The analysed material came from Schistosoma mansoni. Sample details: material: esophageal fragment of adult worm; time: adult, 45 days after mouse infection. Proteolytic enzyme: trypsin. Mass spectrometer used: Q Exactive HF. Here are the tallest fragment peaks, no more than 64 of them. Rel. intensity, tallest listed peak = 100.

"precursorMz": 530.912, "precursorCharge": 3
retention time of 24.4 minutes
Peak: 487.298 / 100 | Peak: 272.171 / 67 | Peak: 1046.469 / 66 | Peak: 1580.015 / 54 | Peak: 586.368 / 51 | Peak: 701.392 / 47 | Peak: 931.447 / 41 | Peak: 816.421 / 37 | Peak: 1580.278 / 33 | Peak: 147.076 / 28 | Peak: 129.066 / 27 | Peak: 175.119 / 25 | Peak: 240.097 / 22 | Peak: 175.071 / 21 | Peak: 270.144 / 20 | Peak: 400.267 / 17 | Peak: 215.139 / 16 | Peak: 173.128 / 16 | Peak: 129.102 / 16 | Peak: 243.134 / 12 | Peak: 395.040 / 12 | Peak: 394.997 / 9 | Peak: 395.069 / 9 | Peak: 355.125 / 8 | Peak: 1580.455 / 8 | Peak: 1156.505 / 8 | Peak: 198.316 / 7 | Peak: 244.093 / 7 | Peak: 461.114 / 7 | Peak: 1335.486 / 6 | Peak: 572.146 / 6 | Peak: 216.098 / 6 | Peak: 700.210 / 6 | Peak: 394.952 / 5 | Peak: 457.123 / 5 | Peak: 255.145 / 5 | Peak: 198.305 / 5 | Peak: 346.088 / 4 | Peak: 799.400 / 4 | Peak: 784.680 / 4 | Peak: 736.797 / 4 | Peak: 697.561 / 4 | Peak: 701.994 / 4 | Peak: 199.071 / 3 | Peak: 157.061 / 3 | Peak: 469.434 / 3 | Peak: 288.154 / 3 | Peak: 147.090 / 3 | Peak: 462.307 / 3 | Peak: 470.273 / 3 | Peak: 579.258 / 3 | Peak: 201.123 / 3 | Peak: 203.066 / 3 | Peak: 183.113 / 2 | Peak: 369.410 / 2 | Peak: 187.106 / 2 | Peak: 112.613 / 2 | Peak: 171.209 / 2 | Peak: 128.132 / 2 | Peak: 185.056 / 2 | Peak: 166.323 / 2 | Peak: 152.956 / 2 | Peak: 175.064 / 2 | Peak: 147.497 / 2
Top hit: SSLEQDDDDVSKPR [99%]
Chemical formula: C63H103N19O29 | Intensity explained: 68% | Observed mass: 1589.714 Da
Peak annotations:
- a2, 147.076
- b2-H2O, 157.061
- SL-CO internal, 173.128
- b2, 175.071
- y1, 175.119
- SL-H2O internal, 183.113
- VS internal, 187.106
- SL internal, 201.123
- LE-CO internal, 215.139
- QD-CO internal, 216.098
- LE internal, 243.134
- QD internal, 244.093
- y2-NH3, 255.145
- b3-H2O, 270.144
- y2, 272.171
- b3, 288.154
- DDD internal, 346.088
- y3, 400.267
- DDDD internal, 461.114
- y4-NH3, 470.273
- y4, 487.298
- y10-NH3 2+, 579.258
- y5, 586.368
- y6, 701.392
- y7-NH3, 799.400
- y7, 816.421
- y8, 931.447
- y9, 1046.469